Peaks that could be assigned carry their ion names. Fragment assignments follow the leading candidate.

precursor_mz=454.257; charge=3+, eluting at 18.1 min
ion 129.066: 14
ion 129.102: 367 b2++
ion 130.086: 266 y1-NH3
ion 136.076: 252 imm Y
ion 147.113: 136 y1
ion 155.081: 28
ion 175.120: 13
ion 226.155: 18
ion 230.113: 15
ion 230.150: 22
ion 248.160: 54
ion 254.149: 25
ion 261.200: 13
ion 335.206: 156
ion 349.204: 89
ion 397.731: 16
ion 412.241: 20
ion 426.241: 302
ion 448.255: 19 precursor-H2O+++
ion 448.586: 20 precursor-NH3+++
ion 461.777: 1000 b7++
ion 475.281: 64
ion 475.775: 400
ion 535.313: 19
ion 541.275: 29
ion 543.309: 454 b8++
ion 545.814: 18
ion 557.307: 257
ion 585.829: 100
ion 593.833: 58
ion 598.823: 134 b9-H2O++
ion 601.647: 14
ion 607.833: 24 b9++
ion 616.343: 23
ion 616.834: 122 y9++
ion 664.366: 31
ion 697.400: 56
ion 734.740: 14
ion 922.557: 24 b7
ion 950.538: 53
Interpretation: KKIQ[+0.9840]YFLYEK [outside chance, 25%] / TGATGQRLKEATK [outside chance, 5%] / none of these [favoured, 70%]
Another sequence also explains some of the peaks.
Precursor neutral mass: 1359.749 Da

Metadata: The sample originates from Plasmodium falciparum 3D7. Sample conditions: material: infected red blood cells, mid-trophozoite stage; genotype: PTP7-GFP endogenous tag; treatment: GFP-Trap pull-down of PTP7-GFP; time: mid-trophozoite stage; medium: RPMI 1640 with human serum and AlbuMAX II, human red blood cells; extract: co-immunoprecipitation eluate (GFP-Trap). Proteins were subjected to digestion with trypsin. Acquisition instrument: Q Exactive HF.